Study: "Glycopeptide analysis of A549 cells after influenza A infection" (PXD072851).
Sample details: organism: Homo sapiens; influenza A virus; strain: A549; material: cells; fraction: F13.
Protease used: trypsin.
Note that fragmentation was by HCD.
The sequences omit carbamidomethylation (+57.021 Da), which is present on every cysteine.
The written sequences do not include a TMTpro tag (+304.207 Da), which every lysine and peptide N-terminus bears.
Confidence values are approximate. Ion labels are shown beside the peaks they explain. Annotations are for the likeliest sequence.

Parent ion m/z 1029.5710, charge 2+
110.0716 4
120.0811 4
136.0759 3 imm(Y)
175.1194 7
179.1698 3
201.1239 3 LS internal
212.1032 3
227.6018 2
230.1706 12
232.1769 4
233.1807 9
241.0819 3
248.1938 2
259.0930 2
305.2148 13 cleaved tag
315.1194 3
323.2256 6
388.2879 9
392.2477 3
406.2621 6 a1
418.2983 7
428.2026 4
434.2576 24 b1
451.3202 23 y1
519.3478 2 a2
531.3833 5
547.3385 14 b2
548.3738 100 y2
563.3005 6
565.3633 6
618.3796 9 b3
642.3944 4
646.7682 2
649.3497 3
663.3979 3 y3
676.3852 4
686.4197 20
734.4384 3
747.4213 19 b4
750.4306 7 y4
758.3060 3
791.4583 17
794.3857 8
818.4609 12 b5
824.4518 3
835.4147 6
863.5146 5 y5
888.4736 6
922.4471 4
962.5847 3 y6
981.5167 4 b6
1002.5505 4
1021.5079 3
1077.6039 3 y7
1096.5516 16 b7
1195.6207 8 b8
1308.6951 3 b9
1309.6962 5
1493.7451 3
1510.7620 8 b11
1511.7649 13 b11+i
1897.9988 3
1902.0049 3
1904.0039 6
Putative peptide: EIAEAYDVLSDPK 99%
PTMs: only the fixed ones | Calculated mass: 2057.1178 Da | Intensity explained: 59% | Bonds covered: 12 of 12 | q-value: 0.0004 | Precursor neutral mass: 2057.127 Da